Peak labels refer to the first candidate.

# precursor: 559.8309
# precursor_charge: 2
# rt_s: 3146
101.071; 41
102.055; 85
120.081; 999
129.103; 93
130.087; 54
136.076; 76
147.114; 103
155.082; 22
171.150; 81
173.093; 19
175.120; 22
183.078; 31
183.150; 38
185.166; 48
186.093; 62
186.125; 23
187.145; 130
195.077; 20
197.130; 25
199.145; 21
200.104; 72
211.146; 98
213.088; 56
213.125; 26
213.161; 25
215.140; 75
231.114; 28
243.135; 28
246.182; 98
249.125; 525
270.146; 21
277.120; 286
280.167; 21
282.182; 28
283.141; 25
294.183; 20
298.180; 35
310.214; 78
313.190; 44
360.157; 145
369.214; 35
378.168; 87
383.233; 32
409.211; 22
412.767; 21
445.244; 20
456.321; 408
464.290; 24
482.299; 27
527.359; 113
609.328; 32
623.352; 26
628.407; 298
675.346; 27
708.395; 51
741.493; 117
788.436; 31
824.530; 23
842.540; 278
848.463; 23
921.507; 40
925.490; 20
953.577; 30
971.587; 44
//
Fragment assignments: 147.114: y1; 246.182: y2; 456.321: y4; 527.359: y5; 628.407: y6; 741.493: y7; 842.540: y8; 971.587: y9; 277.120: b2; 378.168: b3; 129.103: y1-H2O; 130.087: y1-NH3; 824.530: y8-H2O; 412.767: y8-H2O^2; 953.577: y9-H2O; 360.157: b3-H2O; 249.125: a2; 155.082: internal TA-H2O; 173.093: internal TA; 183.150: internal PL-CO; 185.166: internal LV-CO; 187.145: internal TL-CO; 197.130: internal TL-H2O; 211.146: internal PL; 213.161: internal LV; 215.140: internal TL; 270.146: internal TAP; 282.182: internal APL; 310.214: internal PLV; 383.233: internal LTAP; 102.055: Imm-E; 120.081: Imm-F
Leading candidate: FETLTAPLVK [confident, 99%]
PTMs: none
Chemical formula: C53H87N11O15
Theoretical neutral mass: 1117.6383 Da
Intensity explained: 80%
Bonds covered: 8 of 9
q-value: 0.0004
Protein match: Import motor subunit, mitochondrial (SSC1, P0CS90)
Neutral mass: 1117.647 Da
Specificity: one end was not made by the enzyme
Stretches of unproven order: P7-L8

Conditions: Sample source (organism): Saccharomyces cerevisiae. Conditions of this sample: material: mitochondria; genotype: fmp40 deletion; method: Orbitrap Exploris 480, DDA positive mode. Digestion: trypsin. Note that fragmentation was by HCD.